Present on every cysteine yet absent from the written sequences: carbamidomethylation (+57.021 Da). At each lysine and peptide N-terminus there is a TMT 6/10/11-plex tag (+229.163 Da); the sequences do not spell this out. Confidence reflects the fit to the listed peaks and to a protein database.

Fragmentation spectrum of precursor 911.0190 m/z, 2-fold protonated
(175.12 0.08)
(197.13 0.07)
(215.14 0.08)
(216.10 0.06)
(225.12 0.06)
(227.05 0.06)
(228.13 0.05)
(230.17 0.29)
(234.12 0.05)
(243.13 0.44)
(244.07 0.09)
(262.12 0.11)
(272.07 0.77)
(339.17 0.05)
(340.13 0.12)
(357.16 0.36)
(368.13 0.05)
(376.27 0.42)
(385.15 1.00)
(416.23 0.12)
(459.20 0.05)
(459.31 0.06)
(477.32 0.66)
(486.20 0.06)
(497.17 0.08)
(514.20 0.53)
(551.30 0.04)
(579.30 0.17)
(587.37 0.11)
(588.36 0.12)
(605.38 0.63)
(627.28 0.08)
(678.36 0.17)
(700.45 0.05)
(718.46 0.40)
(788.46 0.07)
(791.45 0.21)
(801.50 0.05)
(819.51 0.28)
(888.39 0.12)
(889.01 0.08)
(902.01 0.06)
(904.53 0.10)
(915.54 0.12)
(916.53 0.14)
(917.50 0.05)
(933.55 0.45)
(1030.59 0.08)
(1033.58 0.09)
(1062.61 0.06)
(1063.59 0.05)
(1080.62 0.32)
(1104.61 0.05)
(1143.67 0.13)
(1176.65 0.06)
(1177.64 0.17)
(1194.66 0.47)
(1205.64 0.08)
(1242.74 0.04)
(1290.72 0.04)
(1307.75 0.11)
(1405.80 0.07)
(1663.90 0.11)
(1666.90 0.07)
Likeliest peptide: GEYVLLEATLTNLR
Certainty: 90%
Mods: only the fixed ones; Chemical formula: C79[13C]4H138N19[15N]O25; Calculated monoisotopic mass: 1820.0247 Da; Precursor mass error: -0.7 ppm; Intensity explained: 16%; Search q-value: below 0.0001; Source protein: Sushi domain containing 2 (SUSD2, A0ABI7ZJR8); Protein positions: 470-483; Organism: Felis catus; Measured neutral mass: 1820.023 Da
Fragment ions:
m/z 175.12: y1
m/z 230.17: intact tag
m/z 416.23: b2
m/z 551.30: a3
m/z 579.30: b3
m/z 678.36: b4
m/z 788.46: y7
m/z 791.45: b5
m/z 902.01: parent-H2O++
m/z 904.53: b6
m/z 917.50: y8
m/z 1030.59: y9
m/z 1033.58: b7
m/z 1104.61: b8
m/z 1143.67: y10
m/z 1242.74: y11
m/z 1405.80: y12

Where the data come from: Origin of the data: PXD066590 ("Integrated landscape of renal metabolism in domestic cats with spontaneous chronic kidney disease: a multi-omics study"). Species sampled: Felis catus. The sample: material: kidney cortex. The digestion used trypsin. Acquisition was done on Orbitrap Fusion Lumos.